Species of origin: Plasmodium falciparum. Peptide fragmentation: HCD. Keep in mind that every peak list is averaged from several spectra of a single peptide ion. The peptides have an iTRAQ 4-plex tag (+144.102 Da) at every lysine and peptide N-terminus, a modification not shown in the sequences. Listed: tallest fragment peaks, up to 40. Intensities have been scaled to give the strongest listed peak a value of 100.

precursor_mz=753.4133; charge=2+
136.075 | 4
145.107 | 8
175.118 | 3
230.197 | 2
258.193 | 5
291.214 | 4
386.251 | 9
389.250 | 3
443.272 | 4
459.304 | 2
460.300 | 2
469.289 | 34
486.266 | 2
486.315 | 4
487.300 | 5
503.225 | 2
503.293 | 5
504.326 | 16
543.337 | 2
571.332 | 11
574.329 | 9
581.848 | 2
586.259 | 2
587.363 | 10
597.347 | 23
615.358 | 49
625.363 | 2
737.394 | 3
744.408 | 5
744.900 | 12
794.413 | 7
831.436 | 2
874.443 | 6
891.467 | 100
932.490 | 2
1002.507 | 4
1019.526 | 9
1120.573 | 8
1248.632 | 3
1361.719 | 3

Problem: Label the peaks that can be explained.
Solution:
891.467  y8
615.358  b4
469.289  b3-H2O
597.347  b4-H2O
744.900  parent-NH3++
587.363  a4
386.251  b2
574.329  y5
1019.526  y9
1120.573  y10
145.107  cleaved tag
794.413  y7
874.443  y8-NH3
744.408  parent-H2O++
503.293  y4
258.193  b1
487.300  b3
136.075  immonium Y
1002.507  y9-NH3
1248.632  y11
737.394  y6
389.250  y3
175.118  y1
459.304  a3
230.197  a1
503.225  PGYAN internal
486.266  y4-NH3
932.490  b7

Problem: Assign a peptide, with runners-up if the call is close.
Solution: IQTQPGYANTLR (confident, 99%)

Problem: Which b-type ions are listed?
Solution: b1, b2, b3, b4 and b7.